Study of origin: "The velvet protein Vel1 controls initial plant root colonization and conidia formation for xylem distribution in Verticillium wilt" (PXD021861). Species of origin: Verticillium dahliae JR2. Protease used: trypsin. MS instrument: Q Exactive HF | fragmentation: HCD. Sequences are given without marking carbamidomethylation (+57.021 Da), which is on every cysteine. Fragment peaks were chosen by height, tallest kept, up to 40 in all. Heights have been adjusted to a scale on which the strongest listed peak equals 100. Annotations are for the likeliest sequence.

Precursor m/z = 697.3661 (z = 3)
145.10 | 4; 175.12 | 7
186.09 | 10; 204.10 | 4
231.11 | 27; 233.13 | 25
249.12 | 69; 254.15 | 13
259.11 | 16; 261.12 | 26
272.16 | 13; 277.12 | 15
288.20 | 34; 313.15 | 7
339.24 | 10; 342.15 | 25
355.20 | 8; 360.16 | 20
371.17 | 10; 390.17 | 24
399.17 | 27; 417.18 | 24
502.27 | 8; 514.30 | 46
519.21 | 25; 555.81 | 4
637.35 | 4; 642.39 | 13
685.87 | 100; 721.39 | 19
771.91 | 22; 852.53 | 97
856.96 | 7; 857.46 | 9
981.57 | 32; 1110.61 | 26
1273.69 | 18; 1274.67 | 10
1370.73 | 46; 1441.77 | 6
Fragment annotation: 175.12 is y1+ | 233.13 is PY-CO internal | 249.12 is a2+ | 254.15 is TGI-H2O internal | 259.11 is b2-H2O+ | 261.12 is PY internal | 272.16 is TGI internal | 277.12 is b2+ | 288.20 is y2+ | 339.24 is PLK internal | 355.20 is KPE internal | 360.16 is b3-H2O+ | 390.17 is PYE internal | 417.18 is b4-H2O+ | 514.30 is y4+ | 519.21 is PYEE internal | 555.81 is y9++ | 642.39 is y5+ | 685.87 is y11++ | 721.39 is y12++ | 771.91 is y13++ | 852.53 is y7+ | 856.96 is y15++ | 857.46 is y15++ 13C | 981.57 is y8+ | 1110.61 is y9+ | 1370.73 is y11+ | 1441.77 is y12+
Possible identities:
1) EFTGITAPYEEPLKPEIR - near certain
Modified residues: none
Molecular formula: C96H148N22O30
Monoisotopic mass: 2089.0732 Da
Cleavages seen: 12 of 17
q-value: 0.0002
Protein match: Adenylyl-sulfate kinase (BJF96_g7564, A0A2J8BWN4)
Species: Verticillium dahliae
Precursor neutral mass: 2089.076 Da